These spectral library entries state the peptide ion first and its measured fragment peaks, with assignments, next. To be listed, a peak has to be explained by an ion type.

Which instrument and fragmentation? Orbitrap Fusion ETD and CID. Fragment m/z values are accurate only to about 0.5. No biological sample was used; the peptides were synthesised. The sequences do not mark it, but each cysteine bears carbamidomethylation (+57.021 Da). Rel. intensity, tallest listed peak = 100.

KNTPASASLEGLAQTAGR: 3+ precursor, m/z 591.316
799.57 ; intensité 28 (b17^2+)
773.46 ; intensité 48 (y8)
771.09 ; intensité 100 (b16^2+)
735.59 ; intensité 57 (b15^2+)
621.03 ; intensité 50 (b13^2+)
604.32 ; intensité 30 (y6 isotope)
603.30 ; intensité 83 (y6)
576.44 ; intensité 66 (b12-H2O^2+)
532.36 ; intensité 70 (y5)
514.30 ; intensité 38 (y5-H2O)
500.33 ; intensité 34 (b10^2+)
404.29 ; intensité 54 (y4)
303.20 ; intensité 35 (y3)
232.16 ; intensité 34 (y2)
Assignment confidence: 99%

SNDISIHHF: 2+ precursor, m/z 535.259
869.42 ; intensité 14 (y7 isotope)
868.43 ; intensité 24 (y7)
754.47 ; intensité 18 (y6 isotope)
753.45 ; intensité 34 (y6)
641.32 ; intensité 36 (y5 isotope)
640.25 ; intensité 71 (y5)
553.34 ; intensité 14 (y4)
527.22 ; intensité 52 (precursor-NH3^2+)
526.52 ; intensité 100 (precursor-H2O^2+)
517.36 ; intensité 46 (b5)
440.21 ; intensité 19 (y3)
430.19 ; intensité 15 (b4)
317.15 ; intensité 43 (b3)
303.16 ; intensité 9 (y2)
202.07 ; intensité 13 (b2)
Assignment confidence: 99%